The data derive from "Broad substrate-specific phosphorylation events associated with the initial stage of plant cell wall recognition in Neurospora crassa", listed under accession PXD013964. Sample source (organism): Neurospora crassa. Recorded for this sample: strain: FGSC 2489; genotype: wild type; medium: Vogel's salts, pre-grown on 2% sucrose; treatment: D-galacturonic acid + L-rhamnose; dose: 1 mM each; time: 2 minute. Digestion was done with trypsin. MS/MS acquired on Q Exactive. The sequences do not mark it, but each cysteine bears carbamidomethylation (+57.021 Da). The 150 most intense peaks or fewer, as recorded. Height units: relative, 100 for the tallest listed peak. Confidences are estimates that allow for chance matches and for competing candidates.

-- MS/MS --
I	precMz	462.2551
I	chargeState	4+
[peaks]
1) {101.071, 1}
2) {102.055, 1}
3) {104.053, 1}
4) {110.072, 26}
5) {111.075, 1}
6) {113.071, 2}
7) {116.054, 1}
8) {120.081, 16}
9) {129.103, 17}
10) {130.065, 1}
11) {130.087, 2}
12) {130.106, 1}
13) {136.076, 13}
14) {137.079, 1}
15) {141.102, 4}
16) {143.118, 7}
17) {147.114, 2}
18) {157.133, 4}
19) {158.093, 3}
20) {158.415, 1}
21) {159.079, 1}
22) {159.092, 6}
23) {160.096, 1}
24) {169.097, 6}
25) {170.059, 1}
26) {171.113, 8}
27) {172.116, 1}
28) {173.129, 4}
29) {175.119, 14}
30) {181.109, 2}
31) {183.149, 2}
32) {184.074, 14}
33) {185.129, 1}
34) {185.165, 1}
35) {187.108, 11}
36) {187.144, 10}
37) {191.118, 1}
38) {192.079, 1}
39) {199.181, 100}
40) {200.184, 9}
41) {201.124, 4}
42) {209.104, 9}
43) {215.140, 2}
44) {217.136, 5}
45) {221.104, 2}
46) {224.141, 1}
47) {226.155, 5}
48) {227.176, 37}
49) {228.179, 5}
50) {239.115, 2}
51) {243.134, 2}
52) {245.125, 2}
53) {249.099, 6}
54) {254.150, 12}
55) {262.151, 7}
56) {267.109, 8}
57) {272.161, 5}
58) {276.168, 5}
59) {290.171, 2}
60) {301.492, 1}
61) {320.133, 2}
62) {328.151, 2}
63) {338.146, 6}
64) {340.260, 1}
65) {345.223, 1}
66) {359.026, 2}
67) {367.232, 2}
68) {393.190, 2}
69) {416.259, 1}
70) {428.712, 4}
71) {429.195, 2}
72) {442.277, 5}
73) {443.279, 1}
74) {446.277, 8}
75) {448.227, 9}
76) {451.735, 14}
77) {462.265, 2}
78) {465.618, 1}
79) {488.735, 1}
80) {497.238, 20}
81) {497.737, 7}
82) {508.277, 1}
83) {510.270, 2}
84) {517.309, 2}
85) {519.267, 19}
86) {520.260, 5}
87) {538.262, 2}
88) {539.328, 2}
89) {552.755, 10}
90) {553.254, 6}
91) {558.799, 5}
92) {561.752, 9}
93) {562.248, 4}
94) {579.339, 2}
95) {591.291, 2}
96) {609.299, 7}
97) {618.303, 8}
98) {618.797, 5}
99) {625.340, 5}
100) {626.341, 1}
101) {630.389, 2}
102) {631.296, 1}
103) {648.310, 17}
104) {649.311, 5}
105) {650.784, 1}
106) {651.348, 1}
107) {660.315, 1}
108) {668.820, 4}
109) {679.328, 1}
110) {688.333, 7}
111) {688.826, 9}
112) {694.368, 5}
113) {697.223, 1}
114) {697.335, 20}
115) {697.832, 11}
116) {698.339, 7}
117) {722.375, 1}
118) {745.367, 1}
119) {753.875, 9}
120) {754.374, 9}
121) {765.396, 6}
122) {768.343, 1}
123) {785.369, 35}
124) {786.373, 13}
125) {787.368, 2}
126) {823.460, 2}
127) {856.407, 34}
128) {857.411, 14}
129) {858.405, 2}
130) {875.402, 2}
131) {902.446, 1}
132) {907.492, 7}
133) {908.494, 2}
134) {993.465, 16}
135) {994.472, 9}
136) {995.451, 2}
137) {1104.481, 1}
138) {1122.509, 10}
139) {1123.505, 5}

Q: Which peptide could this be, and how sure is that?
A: ILLLGTIEHAHEAWSR, 99%

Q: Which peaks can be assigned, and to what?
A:
a(2) 199.181
b(2) 227.176
y(6) 785.369
y(7) 856.407
imm. H 110.072
y(8)++ 497.238
y(12)++ 697.335
y(4) 519.267
y(5) 648.310
y(8) 993.465
y(7) M+1 857.411
y(1) 175.119
y(6) M+1 786.373
int. LGT-H2O 254.150
y(12)++ M+1 697.832
y(9) 1122.509
y(9)-H2O++ 552.755
int. TI-CO 187.144
a(2) M+1 200.184
y(13)++ M+1 754.374
y(13)++ 753.875
int. HA 209.104
y(8) M+1 994.472
y(12)-NH3++ 688.826
y(9)++ 561.752
y(3) 448.227
int. EH 267.109
y(10)++ 618.303
int. LG 171.113
y(8)++ M+1 497.737
y(12)-H2O++ 688.333
y(2) 262.151
y(12)++ M+2 698.339
y(10)-H2O++ 609.299
int. LG-CO 143.118
int. EH-H2O 249.099
int. EHA 338.146
imm. W 159.092
y(9)-H2O++ M+1 553.254
int. LGT 272.161
b(2) M+1 228.179
y(5) M+1 649.311
y(9) M+1 1123.505
y(11)++ 668.820
y(1)-NH3 158.093
int. TI 215.140
int. IE 243.134
int. HA-CO 181.109
y(6)++ 393.190
int. EH-CO 239.115
y(2)-NH3 245.125
int. EHA-H2O 320.133
imm. E 102.055
y(6)-NH3 768.343
int. LG M+1 172.116
y(13)-NH3++ 745.367
imm. H M+1 111.075
imm. W M+1 160.096
y(11)-NH3++ 660.315
b(3) 340.260

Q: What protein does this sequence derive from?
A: Glyoxylate reductase (NCU07931, Q7S9Y7), residues 11 to 26.

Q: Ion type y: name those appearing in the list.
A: y1, y2, y3, y4, y5, y6, y7, y8, y9, y10, y11, y12 and y13.